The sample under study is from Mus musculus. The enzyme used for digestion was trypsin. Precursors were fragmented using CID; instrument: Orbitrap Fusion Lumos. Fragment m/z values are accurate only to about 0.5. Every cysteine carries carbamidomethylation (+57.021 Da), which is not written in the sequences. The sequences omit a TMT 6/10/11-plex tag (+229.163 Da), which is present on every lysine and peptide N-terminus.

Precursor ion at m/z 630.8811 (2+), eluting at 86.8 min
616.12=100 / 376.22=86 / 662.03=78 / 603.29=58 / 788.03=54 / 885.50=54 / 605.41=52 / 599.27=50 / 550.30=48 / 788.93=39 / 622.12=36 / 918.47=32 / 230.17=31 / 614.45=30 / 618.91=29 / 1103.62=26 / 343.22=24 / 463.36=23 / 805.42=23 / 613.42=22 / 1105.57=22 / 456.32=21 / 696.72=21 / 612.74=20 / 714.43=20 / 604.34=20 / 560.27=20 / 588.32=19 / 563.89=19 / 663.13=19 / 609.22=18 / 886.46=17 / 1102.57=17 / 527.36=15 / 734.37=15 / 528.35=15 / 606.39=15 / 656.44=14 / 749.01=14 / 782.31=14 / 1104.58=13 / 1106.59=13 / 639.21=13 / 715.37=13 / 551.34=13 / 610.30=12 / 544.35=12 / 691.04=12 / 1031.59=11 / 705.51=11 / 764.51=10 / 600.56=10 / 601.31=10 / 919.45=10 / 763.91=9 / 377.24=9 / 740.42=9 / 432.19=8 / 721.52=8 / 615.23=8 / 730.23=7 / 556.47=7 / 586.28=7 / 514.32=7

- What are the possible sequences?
  LLAENDK - fairly high

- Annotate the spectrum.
  343.22 b(1)+, 376.22 y(1)+, 377.24 y(1)+ M+1, 456.32 b(2)+, 527.36 b(3)+, 588.32 y(3)-NH3+, 605.41 y(3)+, 606.39 y(3)+ M+1, 622.12 precursor-H2O++, 656.44 b(4)+, 734.37 y(4)+, 805.42 y(5)+, 885.50 b(6)+, 886.46 b(6)+ M+1, 918.47 y(6)+, 919.45 y(6)+ M+1

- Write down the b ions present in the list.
  b1, b2, b3, b4 and b6.

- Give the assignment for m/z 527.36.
  m/z: 527.36 | Ion: b(3)+ | Description: the first 3 residues (LLA), charge 1+

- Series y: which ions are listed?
  y1, y3, y4, y5 and y6.

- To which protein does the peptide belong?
  Uveal autoantigen with coiled-coil domains and ankyrin repeats (Uaca, Q8CGB3), residues 787 to 793.